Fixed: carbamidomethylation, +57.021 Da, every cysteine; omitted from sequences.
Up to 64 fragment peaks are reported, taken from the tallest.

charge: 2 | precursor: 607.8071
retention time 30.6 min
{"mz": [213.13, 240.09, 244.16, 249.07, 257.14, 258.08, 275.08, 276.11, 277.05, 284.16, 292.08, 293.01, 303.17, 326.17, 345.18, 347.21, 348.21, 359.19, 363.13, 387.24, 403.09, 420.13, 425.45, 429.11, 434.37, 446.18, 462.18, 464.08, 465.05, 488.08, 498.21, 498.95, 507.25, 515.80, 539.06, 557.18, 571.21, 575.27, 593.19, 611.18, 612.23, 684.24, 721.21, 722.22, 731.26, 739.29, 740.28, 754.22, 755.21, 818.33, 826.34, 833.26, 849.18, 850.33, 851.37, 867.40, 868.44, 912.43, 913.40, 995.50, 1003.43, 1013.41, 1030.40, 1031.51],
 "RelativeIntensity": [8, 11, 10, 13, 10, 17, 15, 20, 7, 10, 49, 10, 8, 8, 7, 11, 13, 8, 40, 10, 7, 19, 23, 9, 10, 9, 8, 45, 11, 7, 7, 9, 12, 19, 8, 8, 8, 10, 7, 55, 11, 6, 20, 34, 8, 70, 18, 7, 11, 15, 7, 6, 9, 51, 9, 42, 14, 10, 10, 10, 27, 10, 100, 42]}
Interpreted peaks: y2 +EK 276.11, y3 +S 363.13, y4 +T 464.08, y5 +F 611.18, y6 +Q 739.29, y7 +Q 867.40, y7++ 434.37, y8 +Y 1030.40, y8++ 515.80, b3 +AIY 348.21, y2-H2O 258.08, y3-H2O 345.18, y4-H2O 446.18, y5-H2O 593.19, y7-NH3 850.33, y8-NH3 1013.41, y4 isotope 465.05, y5 isotope 612.23, y6 isotope 740.28, y7-NH3 isotope 851.37, y7 isotope 868.44, y8 isotope 1031.51
Leading candidate: AIYQQFTSEK
ID confidence: very strong
Modified residues: none; Theoretical neutral mass: 1213.5979 Da; Precursor mass error: +1.4 ppm; Matched intensity: 55%; Backbone bonds with an ion: 7 of 9; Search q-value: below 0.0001; Source protein: Proline-responsive transcriptional activator PutR (putR, P94393); Taxon: Bacillus subtilis; Order not shown by the fragments: A1-I2, E9-K10

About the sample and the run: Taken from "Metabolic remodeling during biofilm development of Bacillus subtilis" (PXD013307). This one is from Bacillus subtilis subsp. subtilis NCIB 3610 = ATCC 6051 = DSM 10. Experimental condition: strain: NCIB 3610; material: pellicle biofilm cells; time: 32 h. Peptides were produced with trypsin as the protease. Fragmentation was done with HCD. Fragment masses are of low resolution, good to about 0.5 m/z.